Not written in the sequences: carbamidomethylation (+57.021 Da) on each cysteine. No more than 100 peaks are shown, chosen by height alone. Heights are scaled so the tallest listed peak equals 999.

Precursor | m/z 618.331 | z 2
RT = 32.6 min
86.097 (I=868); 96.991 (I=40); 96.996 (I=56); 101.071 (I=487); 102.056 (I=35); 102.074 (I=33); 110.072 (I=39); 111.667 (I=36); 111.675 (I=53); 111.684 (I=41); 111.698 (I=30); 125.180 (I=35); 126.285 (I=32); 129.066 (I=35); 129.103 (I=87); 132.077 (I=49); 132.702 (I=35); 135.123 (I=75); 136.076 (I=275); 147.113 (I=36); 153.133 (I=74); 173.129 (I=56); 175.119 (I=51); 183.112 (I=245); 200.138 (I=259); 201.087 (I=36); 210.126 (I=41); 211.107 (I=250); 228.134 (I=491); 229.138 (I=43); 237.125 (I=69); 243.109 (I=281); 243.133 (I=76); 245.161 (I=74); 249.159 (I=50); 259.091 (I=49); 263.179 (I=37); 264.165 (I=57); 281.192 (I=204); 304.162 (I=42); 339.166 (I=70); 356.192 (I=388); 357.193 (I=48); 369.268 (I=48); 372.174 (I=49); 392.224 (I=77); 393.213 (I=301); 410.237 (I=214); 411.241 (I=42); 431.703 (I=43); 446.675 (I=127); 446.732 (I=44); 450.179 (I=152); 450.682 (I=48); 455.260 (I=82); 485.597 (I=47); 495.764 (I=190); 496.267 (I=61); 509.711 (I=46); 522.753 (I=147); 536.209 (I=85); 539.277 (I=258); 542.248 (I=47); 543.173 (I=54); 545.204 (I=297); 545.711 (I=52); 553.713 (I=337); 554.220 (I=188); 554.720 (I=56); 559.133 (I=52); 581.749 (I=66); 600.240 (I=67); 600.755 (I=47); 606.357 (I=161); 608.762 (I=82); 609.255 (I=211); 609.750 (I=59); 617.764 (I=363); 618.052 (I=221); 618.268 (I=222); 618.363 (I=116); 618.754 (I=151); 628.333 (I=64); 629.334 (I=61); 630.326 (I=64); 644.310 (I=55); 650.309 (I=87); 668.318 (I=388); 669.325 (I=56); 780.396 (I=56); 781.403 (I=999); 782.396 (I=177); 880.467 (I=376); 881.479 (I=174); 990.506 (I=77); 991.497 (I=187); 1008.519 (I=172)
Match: LNQVLEEEQK(+6)
Reliability: confident, 99%
Mods: a heavy SILAC label on K10 | Elemental formula: C46[13C]6H88N14O20 | Theoretical neutral mass: 1234.6501 Da | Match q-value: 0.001 | Protein match: Ubiquinone biosynthesis protein COQ9, mitochondrial (Coq9, Q8K1Z0) | Observed mass: 1234.647 Da | Order not shown by the fragments: L1-N2
Ions assigned:
86.097  immonium L/I
101.071  immonium Q
102.056  immonium E
102.074  immonium Q M+1
135.123  y1-H2O
153.133  y1
200.138  a2
210.126  b2-H2O
211.107  b2-NH3
228.134  b2
229.138  b2 M+1
243.109  NQ internal
243.133  LE internal
259.091  EE internal
263.179  y2-H2O
264.165  y2-NH3
281.192  y2
339.166  b3-NH3
356.192  b3
357.193  b3 M+1
372.174  LEE internal
392.224  y3-H2O
393.213  y3-NH3
410.237  y3
411.241  y3 M+1
455.260  b4
495.764  y8-H2O^2
496.267  y8-H2O^2 M+1
539.277  y4
650.309  y5-H2O
668.318  y5
669.325  y5 M+1
781.403  y6
880.467  y7
990.506  y8-H2O
991.497  y8-NH3
1008.519  y8

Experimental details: organism=Mus musculus. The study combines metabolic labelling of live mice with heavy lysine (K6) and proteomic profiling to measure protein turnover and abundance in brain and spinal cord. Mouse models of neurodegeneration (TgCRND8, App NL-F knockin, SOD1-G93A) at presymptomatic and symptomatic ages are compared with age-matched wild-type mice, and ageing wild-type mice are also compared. Sample details: medium: heavy lysine (13C6-lysine) diet. Enzymatic digestion was performed using trypsin. Instrument and fragmentation method: Q Exactive, HCD.